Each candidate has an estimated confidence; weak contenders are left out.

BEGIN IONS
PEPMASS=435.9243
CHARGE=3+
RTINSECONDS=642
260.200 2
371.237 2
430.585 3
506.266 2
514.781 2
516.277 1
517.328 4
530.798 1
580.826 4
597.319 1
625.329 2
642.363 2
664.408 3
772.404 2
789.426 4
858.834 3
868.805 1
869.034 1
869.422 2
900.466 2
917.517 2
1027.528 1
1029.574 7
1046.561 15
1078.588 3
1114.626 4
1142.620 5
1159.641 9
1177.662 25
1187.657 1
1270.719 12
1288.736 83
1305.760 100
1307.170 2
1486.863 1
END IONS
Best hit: KVREEFKELK
Est. probability: 99%
Modified residues: none
Calculated monoisotopic mass: 1304.7452 Da
Precursor error: +4.5 ppm
Explained intensity: 59%
Organism: Homo sapiens
Peaks accounted for:
1305.760,p
1177.662,y9
1046.561,b8
1159.641,b9
1142.620,b9-NH3
580.826,y9-NH3^2
789.426,b6
517.328,y4
664.408,y5
1078.588,y8
917.517,b7
625.329,b5-NH3
514.781,b8-H2O^2
642.363,b5
260.200,y2
371.237,y3-H2O
772.404,b6-NH3
530.798,y8-H2O^2

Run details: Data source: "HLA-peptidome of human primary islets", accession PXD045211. Organism(s): Homo sapiens. The analysis was done without digesting the sample with a protease. Instrument = timsTOF SCP.